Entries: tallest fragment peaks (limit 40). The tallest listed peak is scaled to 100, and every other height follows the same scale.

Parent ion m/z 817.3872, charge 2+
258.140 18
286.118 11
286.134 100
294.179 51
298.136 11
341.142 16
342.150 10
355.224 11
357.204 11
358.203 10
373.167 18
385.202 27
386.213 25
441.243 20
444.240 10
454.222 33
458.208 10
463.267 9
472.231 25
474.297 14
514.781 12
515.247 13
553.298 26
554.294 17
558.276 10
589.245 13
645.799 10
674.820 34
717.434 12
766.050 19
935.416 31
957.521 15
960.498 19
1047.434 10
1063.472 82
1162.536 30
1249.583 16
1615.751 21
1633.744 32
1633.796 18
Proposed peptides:
1. DGLVSVQDTYDFFK: 99%
Modified residues: none
Error: -4.5 ppm
Backbone bonds with an ion: 7 of 13
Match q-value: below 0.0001
Neutral mass: 1632.760 Da
Annotation: {"a3": 258.14, "b3": 286.13, "y2": 294.18, "b4": 385.20, "y3": 441.24, "a5": 444.24, "b5-H2O": 454.22, "b5": 472.23, "b6-H2O": 553.30, "y11++": 674.82, "y7": 935.42, "y8": 1063.47, "y9": 1162.54, "y10": 1249.58}

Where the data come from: The digesting enzyme was trypsin.